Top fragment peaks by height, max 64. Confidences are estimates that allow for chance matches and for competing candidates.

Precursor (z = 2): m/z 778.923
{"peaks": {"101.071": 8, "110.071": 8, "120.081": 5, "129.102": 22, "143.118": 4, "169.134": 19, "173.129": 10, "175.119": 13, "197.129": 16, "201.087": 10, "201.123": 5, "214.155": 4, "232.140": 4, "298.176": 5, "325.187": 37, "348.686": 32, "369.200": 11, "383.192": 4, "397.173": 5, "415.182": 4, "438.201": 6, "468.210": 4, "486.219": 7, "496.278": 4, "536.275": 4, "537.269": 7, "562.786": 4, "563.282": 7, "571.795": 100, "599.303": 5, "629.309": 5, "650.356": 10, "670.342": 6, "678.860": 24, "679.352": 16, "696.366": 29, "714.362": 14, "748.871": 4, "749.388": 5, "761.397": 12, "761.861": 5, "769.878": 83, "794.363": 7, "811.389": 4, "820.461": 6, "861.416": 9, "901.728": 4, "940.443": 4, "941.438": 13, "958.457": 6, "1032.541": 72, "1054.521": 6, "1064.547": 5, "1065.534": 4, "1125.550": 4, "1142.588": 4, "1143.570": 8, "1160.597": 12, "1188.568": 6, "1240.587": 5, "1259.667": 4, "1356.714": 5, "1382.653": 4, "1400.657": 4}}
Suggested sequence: SLPVQPDAVIVSCTK [high]
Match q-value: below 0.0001; From protein: Glycerol-3-phosphate dehydrogenase [NAD(P)+] (gpsA, B2UQ94); Residues: 97-111; Species: Akkermansia muciniphila; Precursor neutral mass: 1555.831 Da; Residues the ladder does not order: S1-L2, P6-D7, A8-V9, S12-K15
Annotated peaks:
mz,ion
101.071,Imm-Q
129.102,y1-18
173.129,a2
201.123,b2
298.176,b3
325.187,internal-PVQ
383.192,internal-PDAV
438.201,y4
496.278,internal-PDAVI
537.269,y5
571.795,y11-18^2+
650.356,y6
678.860,y13^2+
820.461,y8
1032.541,y10
1142.588,y11-18
1143.570,y11-17
1160.597,y11
1259.667,y12
1356.714,y13

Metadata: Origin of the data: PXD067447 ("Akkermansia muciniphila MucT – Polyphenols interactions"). organism=Akkermansia muciniphila ATCC BAA-835. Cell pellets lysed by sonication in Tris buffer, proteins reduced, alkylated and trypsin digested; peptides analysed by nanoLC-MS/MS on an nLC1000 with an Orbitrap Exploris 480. Sample conditions: strain: MucT (ATCC BAA-835); material: cells; medium: basal medium; treatment: vehicle control; time: 12 h. The protein sample was treated with trypsin for digestion. Tandem mass spectra were obtained on Orbitrap Exploris 480 by means of HCD fragmentation.